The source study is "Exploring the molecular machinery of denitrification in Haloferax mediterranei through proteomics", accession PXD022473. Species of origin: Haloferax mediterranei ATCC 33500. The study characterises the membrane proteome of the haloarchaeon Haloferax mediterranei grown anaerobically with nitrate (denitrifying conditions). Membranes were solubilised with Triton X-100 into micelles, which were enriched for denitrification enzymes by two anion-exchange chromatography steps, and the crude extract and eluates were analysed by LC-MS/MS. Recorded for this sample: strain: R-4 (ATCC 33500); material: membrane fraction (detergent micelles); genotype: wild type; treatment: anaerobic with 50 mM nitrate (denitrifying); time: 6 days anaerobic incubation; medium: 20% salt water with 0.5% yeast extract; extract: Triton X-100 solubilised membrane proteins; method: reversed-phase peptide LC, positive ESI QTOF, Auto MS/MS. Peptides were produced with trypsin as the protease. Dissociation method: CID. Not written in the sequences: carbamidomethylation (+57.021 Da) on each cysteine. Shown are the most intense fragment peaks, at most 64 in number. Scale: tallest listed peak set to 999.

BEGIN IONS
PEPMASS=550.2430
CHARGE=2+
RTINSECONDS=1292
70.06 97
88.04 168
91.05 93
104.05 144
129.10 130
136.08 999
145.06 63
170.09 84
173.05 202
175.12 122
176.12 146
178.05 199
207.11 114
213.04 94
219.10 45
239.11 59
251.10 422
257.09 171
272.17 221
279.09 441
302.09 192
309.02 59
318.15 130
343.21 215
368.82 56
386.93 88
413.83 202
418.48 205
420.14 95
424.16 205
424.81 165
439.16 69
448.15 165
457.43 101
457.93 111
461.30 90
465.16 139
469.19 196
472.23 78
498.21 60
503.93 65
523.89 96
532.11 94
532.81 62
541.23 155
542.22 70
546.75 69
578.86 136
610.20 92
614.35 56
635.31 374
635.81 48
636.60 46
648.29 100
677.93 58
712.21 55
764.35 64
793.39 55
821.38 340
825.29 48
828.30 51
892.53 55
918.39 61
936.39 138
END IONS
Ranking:
1. YN[+0.9840]GEYEAPR, probability 0.99
PTMs: deamidation on N2
Chemical formula: C48H66N12O18
Calculated monoisotopic mass: 1098.4618 Da
Precursor mass error: +8.8 ppm
Matched intensity: 47%
Backbone bonds with an ion: 7 of 8
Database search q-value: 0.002
Taxon: Haloferax mediterranei
Neutral mass: 1098.471 Da
Fragment annotation: 175.12 is y1, 272.17 is y2, 343.21 is y3, 635.31 is y5, 318.15 is y5^2+, 764.35 is y6, 821.38 is y7, 936.39 is y8, 279.09 is b2, 465.16 is b4, 828.30 is b7, 918.39 is y8-18, 610.20 is b5-18, 251.10 is a2, 541.23 is p-18^2+, 173.05 is int(N[+0.9840]G), 70.06 is Imm-P, 136.08 is Imm-Y